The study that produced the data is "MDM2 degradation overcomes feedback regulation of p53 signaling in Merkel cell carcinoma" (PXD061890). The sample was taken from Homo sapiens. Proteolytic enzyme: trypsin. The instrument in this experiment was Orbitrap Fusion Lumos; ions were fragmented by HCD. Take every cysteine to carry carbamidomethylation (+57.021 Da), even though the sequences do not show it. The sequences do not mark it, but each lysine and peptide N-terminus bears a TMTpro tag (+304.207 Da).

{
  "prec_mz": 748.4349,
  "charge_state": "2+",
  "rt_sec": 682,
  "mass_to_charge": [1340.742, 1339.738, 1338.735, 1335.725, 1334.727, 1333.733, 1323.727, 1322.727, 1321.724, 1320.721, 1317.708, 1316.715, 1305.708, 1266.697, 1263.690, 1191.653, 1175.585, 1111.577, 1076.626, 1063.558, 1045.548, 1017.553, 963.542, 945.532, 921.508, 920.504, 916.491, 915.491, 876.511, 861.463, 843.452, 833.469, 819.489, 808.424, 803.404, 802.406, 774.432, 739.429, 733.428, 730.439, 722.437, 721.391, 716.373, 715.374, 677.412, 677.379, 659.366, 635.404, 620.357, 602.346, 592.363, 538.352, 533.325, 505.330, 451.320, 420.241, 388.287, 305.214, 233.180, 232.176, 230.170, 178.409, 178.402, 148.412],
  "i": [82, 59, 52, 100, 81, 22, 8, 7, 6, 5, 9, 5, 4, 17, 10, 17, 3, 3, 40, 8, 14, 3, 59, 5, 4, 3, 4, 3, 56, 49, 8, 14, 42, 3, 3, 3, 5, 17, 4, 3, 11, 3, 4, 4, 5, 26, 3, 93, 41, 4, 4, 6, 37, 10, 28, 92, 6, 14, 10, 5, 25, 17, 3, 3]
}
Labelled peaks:
451.320  y1 +K
538.352  y2 +S
635.404  y3 +P
722.437  y4 +S
819.489  y5 +P
876.511  y6 +G
963.542  y7 +S
1076.626  y8 +I
420.241  b1 +D
533.325  b2 +I
620.357  b3 +S
677.379  b4 +G
774.432  b5 +P
861.463  b6 +S
1045.548  b8 +PS
945.532  y7-H2O
602.346  b3-H2O
659.366  b4-H2O
843.452  b6-H2O
505.330  a2
592.363  a3
833.469  a6
1017.553  a8
739.429  prec-H2O 2+
305.214  intact tag
Best match: DISGPSPSK
Estimated confidence: 0.99
Modified residues: only the fixed ones
Monoisotopic mass: 1494.8539 Da
Mass error: +0.9 ppm
Backbone bonds with an ion: 8 of 8
From protein: Methylthioribulose-1-phosphate dehydratase (APIP, Q96GX9)
Location: 82-90
Organism: Homo sapiens
Neutral mass: 1494.855 Da
Stretches of unproven order: none